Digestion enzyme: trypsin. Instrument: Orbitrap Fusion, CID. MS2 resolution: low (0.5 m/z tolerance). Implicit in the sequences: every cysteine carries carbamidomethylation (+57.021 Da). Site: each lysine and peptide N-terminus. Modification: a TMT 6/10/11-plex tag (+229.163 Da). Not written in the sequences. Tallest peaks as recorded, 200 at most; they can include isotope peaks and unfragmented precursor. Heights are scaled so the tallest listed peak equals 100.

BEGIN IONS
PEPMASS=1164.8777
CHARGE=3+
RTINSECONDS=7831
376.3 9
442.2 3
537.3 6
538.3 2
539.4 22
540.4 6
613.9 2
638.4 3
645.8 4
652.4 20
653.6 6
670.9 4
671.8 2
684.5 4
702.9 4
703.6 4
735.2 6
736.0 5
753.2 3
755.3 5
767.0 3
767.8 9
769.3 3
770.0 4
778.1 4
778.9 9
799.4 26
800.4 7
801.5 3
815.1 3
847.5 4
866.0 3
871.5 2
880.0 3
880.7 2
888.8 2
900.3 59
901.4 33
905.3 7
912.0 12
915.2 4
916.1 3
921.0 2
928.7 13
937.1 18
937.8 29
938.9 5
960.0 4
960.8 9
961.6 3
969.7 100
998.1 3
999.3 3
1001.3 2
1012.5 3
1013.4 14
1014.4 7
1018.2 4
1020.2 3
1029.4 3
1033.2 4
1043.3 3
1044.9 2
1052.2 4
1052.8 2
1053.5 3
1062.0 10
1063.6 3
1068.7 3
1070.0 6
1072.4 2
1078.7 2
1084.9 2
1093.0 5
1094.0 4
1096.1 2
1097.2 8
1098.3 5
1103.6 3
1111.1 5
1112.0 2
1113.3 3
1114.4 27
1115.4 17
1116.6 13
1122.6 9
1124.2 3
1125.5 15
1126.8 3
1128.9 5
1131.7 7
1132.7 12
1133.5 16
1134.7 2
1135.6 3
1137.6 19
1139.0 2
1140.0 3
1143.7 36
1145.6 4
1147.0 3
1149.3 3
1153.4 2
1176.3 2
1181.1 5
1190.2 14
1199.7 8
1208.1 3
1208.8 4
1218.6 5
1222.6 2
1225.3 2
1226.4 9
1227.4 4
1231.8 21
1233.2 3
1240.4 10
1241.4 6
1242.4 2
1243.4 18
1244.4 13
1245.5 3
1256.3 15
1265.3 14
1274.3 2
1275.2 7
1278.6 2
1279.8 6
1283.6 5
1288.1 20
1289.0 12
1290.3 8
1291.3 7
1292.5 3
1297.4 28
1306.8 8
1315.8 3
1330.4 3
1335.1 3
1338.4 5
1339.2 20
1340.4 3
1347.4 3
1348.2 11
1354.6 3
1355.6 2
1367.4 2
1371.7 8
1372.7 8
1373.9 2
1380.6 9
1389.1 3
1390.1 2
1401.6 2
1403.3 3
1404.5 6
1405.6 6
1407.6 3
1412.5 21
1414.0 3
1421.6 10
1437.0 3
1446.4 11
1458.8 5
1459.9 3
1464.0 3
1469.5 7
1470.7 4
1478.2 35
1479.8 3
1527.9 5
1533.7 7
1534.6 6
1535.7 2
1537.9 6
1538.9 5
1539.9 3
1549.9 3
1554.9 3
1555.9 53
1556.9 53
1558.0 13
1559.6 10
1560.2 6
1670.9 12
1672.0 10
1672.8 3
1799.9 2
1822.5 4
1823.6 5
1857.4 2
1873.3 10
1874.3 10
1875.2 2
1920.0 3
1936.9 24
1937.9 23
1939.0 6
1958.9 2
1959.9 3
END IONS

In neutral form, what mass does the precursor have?
Computed: 3491.611 Da. Method: (m/z − 1.00728) × 3.

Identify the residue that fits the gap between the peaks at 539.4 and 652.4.
The step is 113.0; leucine or isoleucine (L/I) has residue mass 113.1 and matches it.

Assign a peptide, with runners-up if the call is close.
LGHM(+15.99)ACM(+15.99)VENECEDPSQETITFLYK
Estimated confidence: very high, 99%

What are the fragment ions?
y1 376.3; y2 539.4; y3 652.4; y4 799.4; y6 1013.4; y7 1114.4; y9 1371.7; y10 1458.8; y11 1555.9; y12 1670.9; y13 1799.9; y14 1959.9; b3 537.3; b5 755.3; b10 1404.5; b11 1533.7; b11^2 767.8; b13^2 912.0; b14^2 969.7; b17^2 1125.5; b18^2 1190.2; b19^2 1240.4; b20^2 1297.4; b24^2 1559.6; b8-H2O 1143.7; b20-H2O^2 1288.1; a8 1133.5; y13^2 or y5 900.3; b14-NH3^2 or b14-H2O^2 960.8; b22-NH3^2 or b22-H2O^2 1412.5; b3 isotope 538.3; y2 isotope 540.4; y4 isotope 800.4; y6 isotope 1014.4; y7 isotope 1115.4; y9 isotope 1372.7; b10 isotope 1405.6; y10 isotope 1459.9; b11 isotope 1534.6; y11 isotope 1556.9; y12 isotope 1672.0

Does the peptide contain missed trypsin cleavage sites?
No, none.

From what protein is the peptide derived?
DNA mismatch repair protein Msh6 (MSH6, P52701), residues 1264 to 1288.

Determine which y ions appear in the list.
y1, y2, y3, y4, y6, y7, y9, y10, y11, y12, y13 and y14.